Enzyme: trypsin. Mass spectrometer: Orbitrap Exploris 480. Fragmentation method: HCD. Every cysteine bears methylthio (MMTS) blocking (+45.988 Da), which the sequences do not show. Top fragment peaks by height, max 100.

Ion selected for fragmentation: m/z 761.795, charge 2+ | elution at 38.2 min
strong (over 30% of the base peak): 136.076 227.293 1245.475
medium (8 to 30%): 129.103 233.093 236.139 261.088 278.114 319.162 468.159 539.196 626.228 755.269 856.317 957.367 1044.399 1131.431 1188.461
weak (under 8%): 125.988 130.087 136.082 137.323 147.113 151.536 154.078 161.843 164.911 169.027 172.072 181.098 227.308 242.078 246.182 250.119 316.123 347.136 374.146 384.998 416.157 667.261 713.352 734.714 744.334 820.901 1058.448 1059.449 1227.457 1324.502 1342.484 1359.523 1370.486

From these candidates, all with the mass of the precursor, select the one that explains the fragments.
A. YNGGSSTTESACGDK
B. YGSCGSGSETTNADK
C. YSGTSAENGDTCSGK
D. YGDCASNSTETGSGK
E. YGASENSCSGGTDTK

A, peptide YNGGSSTTESACGDK. b and y ions with a match: 14 for A, 2 for B, 2 for C, 2 for D and 2 for E.

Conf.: firm, 99%
Fragment matches:
129.103  y1-H2O+
130.087  y1-NH3+
136.076  imm Y
147.113  y1+
172.072  int. NG
250.119  a2+
261.088  b2-NH3+
278.114  b2+
316.123  int. NGGS
319.162  y3+
374.146  b4-H2O+
468.159  y4+
539.196  y5+
626.228  y6+
755.269  y7+
856.317  y8+
957.367  y9+
1044.399  y10+
1131.431  y11+
1188.461  y12+
1227.457  y13-H2O+
1245.475  y13+
1342.484  y14-NH3+
1359.523  y14+